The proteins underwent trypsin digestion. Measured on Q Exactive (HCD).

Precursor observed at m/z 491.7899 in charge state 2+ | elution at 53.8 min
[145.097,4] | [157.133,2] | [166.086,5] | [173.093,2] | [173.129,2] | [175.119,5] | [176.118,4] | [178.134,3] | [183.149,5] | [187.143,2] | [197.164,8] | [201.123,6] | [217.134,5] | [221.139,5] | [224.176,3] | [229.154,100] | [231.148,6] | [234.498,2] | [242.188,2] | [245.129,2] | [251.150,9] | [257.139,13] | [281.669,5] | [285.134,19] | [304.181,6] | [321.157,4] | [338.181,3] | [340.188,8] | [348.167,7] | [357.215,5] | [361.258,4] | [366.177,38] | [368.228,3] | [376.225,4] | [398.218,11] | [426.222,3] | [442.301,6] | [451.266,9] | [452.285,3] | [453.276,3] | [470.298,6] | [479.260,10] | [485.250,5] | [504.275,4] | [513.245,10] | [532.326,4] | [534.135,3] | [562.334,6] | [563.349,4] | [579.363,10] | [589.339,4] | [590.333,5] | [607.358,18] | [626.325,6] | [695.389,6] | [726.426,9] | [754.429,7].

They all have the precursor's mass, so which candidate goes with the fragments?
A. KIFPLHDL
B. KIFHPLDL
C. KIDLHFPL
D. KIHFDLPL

KIDLHFPL, option C.

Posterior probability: 0.95
Peak identities:
  229.15 y2
  366.18 internal DLH
  607.36 b5
  398.22 internal LHF
  579.36 a5
  513.25 internal DLHF
  479.26 internal IDLH
  340.19 b3-NH3
  754.43 b6
  470.30 b4
  442.30 a4
  304.18 b5 2+
  357.22 b3
  590.33 b5-NH3
  589.34 b5-H2O
  376.23 y3
  453.28 b4-NH3
  224.18 b2-H2O
  452.29 b4-H2O
  242.19 b2